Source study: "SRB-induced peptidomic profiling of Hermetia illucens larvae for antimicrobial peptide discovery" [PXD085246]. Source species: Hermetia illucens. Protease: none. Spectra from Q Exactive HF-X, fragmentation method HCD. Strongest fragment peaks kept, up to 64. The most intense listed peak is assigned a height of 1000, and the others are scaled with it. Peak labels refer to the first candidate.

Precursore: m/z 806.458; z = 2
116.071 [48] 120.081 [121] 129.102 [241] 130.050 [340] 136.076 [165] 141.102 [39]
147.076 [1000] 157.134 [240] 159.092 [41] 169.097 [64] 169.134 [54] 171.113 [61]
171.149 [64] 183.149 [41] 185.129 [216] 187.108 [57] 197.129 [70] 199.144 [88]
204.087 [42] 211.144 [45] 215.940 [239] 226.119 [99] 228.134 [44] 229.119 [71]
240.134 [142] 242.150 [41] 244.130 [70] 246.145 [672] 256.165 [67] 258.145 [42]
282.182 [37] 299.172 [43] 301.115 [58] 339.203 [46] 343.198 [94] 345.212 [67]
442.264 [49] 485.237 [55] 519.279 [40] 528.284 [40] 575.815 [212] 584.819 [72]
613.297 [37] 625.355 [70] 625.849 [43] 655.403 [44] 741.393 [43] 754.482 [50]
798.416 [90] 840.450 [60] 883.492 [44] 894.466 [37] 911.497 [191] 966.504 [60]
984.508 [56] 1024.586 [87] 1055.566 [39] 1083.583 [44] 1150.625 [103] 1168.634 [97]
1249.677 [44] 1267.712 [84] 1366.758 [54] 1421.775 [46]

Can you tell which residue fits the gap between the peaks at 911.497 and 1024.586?
Gap: 113.089 | Match: leucine or isoleucine (L/I) | Residue mass: 113.084

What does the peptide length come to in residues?
Number of residues: 16.

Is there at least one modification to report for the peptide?
No modification to report.

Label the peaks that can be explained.
147.076 y1 +Q, 246.145 y2 +V, 345.212 y3 +V, 185.129 b2 +AI, 256.165 b3 +A, 485.237 b5 +ND, 613.297 b6 +Q, 741.393 b7 +K, 798.416 b8 +G, 911.497 b9 +I, 1024.586 b10 +L, 1168.634 b12 +GS, 584.819 b12++, 1267.712 b13 +V, 1366.758 b14 +V, 130.050 y1-NH3, 228.134 y2-H2O, 229.119 y2-NH3, 894.466 b9-NH3, 1150.625 b12-H2O, 575.815 b12-H2O++, 1249.677 b13-H2O, 625.355 b13-H2O++, 625.849 b13-NH3++, 157.134 a2, 169.097 int. SV-H2O, 171.113 int. GI, 171.149 int. VV-CO, 187.108 int. SV, 199.144 int. VV, 226.119 int. GSV-H2O, 240.134 int. LGS-H2O, 244.130 int. GSV, 258.145 int. LGS, 299.172 int. IAN, 301.115 int. AND, 343.198 int. GSVV

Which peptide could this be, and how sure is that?
AIANDQKGILGSVVVQ
Certainty: very strong, 99%

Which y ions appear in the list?
y1, y2 and y3.

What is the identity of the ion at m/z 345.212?
It is y3 at m/z 345.212: the last 3 residues (VVQ), charge 1+.